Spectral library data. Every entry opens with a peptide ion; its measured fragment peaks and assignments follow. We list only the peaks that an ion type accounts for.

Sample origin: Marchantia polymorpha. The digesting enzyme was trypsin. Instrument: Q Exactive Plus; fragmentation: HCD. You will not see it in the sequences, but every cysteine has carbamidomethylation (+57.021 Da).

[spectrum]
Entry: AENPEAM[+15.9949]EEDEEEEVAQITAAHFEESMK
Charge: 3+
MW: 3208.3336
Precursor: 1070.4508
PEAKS
101.070;206 [imm(Q)] | 102.055;321 [imm(E)] | 104.053;373 [imm(M)] | 120.081;362 [imm(F)] | 129.102;462 [y1-H2O] | 147.112;367 [y1] | 173.091;524 [a2] | 201.086;810 [b2] | 298.138;468 [PEA internal] | 315.128;589 [b3] |
341.145;352 [ENP internal] | 365.184;231 [y3] | 445.174;219 [PEAM[+15.9949] internal] | 541.215;280 [b5] | 595.229;202 [b6-NH3] | 612.259;211 [b6] | 731.847;299 [y13^2] | 770.337;279 [y6] | 907.386;519 [y7] | 978.424;564 [y8] |
1049.452;532 [y9] | 1096.967;219 [y19^2] | 1150.516;999 [y10] | 1152.507;265 [y20-H2O^2] | 1226.006;524 [y21^2] | 1263.578;490 [y11] | 1299.524;684 [y22^2] | 1335.072;742 [y23^2] | 1391.627;449 [y12] | 1416.102;256 [y25-CH4SO^2] |
1448.079;419 [y25^2] | 1462.674;463 [y13]
Posterior probability: 99%

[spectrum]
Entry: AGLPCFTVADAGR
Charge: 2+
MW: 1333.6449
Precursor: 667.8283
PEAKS
101.071;98 [a2] | 120.081;202 [imm(F)] | 129.066;40 [b2] | 158.092;66 [y1-NH3] | 175.119;245 [y1] | 232.140;66 [y2] | 242.151;83 [b3] | 244.093;39 [DAG internal] | 303.176;263 [y3] | 405.160;69 [PCF internal] |
418.204;54 [y4] | 489.236;151 [y5] | 498.727;39 [y9^2] | 506.205;52 [PCFT internal] | 538.255;62 [y10-H2O^2] | 547.257;999 [y10^2] | 588.306;115 [y6] | 595.284;88 [y11-NH3^2] | 689.355;309 [y7] | 836.424;460 [y8] |
996.450;234 [y9] | 1093.508;491 [y10]
Posterior probability: 99%

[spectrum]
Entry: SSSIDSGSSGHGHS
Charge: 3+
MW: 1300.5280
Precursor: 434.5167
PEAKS
106.050;42 [y1] | 110.072;93 [imm(H)] | 127.050;43 [SG-H2O internal] | 145.061;80 [SG internal] | 147.076;618 [a2] | 157.061;206 [b2-H2O] | 173.128;999 [SI-CO internal] | 175.071;540 [b2] | 183.112;61 [SI-H2O internal] | 185.056;71 [DS-H2O internal] |
195.087;83 [GH internal] | 201.123;351 [SI internal] | 203.066;92 [DS internal] | 229.117;125 [ID internal] | 243.108;56 [y2] | 244.092;184 [b3-H2O] | 262.104;34 [b3] | 282.119;54 [y3-H2O] | 291.124;47 [y6^2] | 298.138;40 [SID-H2O internal] |
300.130;119 [y3] | 316.149;90 [SID internal] | 325.631;35 [y7-H2O^2] | 334.640;85 [y7^2] | 354.146;78 [y8-H2O^2] | 363.150;94 [y8^2] | 397.661;144 [y9-H2O^2] | 406.669;169 [y9^2] | 437.187;53 [y4] | 455.174;76 [y10-H2O^2] |
464.181;315 [y10^2] | 476.199;56 [y5-H2O] | 494.208;119 [y5] | 563.229;75 [y6-H2O] | 581.242;155 [y6] | 668.270;89 [y7] | 707.285;76 [y8-H2O] | 725.297;267 [y8] | 794.311;70 [y9-H2O] | 812.329;195 [y9] |
909.343;93 [y10-H2O] | 927.356;320 [y10]
Posterior probability: 99%

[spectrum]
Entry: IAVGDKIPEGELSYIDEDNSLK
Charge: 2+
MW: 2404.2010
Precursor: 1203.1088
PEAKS
129.102;129 [y1-H2O] | 130.086;16 [y1-NH3] | 136.075;17 [imm(Y)] | 147.113;35 [y1] | 185.128;65 [b2] | 244.128;43 [DK internal] | 260.197;25 [y2] | 272.123;52 [VGD internal] | 284.197;34 [b3] | 301.149;64 [GDK internal] |
341.220;14 [b4] | 343.163;34 [AVGD internal] | 347.230;27 [y3] | 400.217;127 [VGDK internal] | 414.233;60 [GDKI internal] | 456.243;114 [b5] | 461.269;86 [y4] | 566.330;39 [b6-H2O] | 576.299;46 [y5] | 584.338;317 [b6] |
669.427;80 [a7] | 679.411;190 [b7-H2O] | 697.422;986 [b7] | 705.340;117 [y6] | 820.366;111 [y7] | 854.901;35 [y15^2] | 923.515;59 [b9] | 933.451;57 [y8] | 975.483;65 [y17^2] | 1061.508;57 [y19^2] |
1073.517;22 [b20^2] | 1096.518;44 [y9] | 1109.590;35 [b11] | 1111.046;63 [y20^2] | 1146.560;25 [y21^2] | 1183.550;75 [y10] | 1194.102;48 [precursor-H2O^2] | 1194.598;103 [precursor-NH3^2] | 1222.667;32 [b12] | 1296.627;50 [y11] |
1309.688;28 [b13] | 1425.682;28 [y12] | 1472.780;17 [b14] | 1482.689;76 [y13] | 1585.836;31 [b15] | 1611.737;19 [y14] | 1690.788;55 [y15-H2O] | 1691.760;49 [y15-NH3] | 1700.860;28 [b16] | 1708.786;999 [y15] |
1821.871;83 [y16] | 1944.950;22 [b18]
Posterior probability: 99%